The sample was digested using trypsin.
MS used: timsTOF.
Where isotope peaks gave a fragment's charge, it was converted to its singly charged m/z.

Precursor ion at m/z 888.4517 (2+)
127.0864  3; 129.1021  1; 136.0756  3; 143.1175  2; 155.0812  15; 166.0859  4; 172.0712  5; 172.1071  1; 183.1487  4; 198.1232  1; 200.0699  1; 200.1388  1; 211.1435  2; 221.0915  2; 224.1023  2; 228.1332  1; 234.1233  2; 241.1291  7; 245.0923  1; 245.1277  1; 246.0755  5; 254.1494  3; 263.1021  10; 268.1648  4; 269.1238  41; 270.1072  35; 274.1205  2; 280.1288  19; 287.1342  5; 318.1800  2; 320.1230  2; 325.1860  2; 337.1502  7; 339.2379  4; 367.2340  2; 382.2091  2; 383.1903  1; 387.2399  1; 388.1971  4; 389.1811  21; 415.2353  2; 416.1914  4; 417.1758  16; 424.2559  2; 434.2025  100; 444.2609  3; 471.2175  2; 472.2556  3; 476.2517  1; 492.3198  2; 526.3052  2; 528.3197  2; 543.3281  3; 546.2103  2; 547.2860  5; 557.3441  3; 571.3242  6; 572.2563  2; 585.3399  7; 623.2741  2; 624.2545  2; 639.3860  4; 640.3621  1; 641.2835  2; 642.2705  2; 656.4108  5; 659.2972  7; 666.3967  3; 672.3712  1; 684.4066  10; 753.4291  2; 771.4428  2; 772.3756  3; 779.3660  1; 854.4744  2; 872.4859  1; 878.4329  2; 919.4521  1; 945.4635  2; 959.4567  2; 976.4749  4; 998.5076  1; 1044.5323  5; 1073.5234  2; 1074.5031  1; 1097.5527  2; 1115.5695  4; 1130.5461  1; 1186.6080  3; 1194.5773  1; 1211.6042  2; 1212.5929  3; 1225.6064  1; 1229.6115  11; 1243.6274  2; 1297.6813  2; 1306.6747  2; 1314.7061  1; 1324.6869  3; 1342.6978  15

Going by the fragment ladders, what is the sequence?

The neutral mass of the precursor (m/z 888.4517, 2+) is 1774.889 Da.

In the y series, reading runs from the C-terminus and begins at water plus a proton (19.018):
y1 166.0859: +147.0681 = F
y2 280.1288: +114.0429 = N
y3 337.1502: +57.0214 = G
y4 434.2025: +97.0523 = P
y5 547.2860: +113.0835 = L/I
The last y ion falls 1228.61 short of MH+, which corresponds to a stretch of undetermined residues

b series (read from the N-terminus; start 1.007, a proton):
b ion 254.1494: +253.1421 = a gap that could be P + R
b ion 367.2340: +113.0846 = L/I
b ion 424.2559: +57.0219 = G
b ion 571.3242: +147.0683 = F
b ion 684.4066: +113.0824 = L/I
b ion 771.4428: +87.0362 = S
b ion 872.4859: +101.0431 = T
b ion 1044.5323: +172.0464 = a gap that could be D + G
b ion 1115.5695: +71.0372 = A
b ion 1229.6115: +114.0420 = N
b ion 1342.6978: +113.0863 = L/I

These singly charged ions give only part of the sequence: [253.1421 Da]LGFLST[172.0464 Da]ANLPGNF. Any L could be I.

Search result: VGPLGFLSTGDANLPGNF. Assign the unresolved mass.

Gap 253.1421 -> VGP (253.143)
Gap 172.0464 -> GD (172.048)
The peptide's calculated mass is 1774.889 Da.

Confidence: 0.99
Peak identities: 127.09 [int GP-CO], 129.10 [a2], 155.08 [int GP], 166.09 [y1], 172.07 [int GN], 183.15 [int PL-CO], 200.14 [int NL-CO], 211.14 [int PL], 228.13 [int NL], 254.15 [b3], 263.10 [y2-NH3], 268.16 [int GPL], 269.12 [int PGN], 280.13 [y2], 318.18 [int LGF], 320.12 [y3-NH3], 325.19 [int NLP], 337.15 [y3], 339.24 [a4], 367.23 [b4], 382.21 [int NLPG], 415.24 [int PLGF], 416.19 [y4-H2O], 417.18 [y4-NH3], 424.26 [b5], 434.20 [y4], 528.32 [int PLGFL], 543.33 [a6], 547.29 [y5], 571.32 [b6], 656.41 [a7], 666.40 [b7-H2O], 684.41 [b7], 753.43 [b8-H2O], 771.44 [b8], 854.47 [b9-H2O], 872.49 [b9], 1044.53 [b11], 1097.55 [b12-H2O], 1115.57 [b12], 1211.60 [b13-H2O], 1212.59 [b13-NH3], 1229.61 [b13], 1314.71 [a14], 1324.69 [b14-H2O], 1342.70 [b14]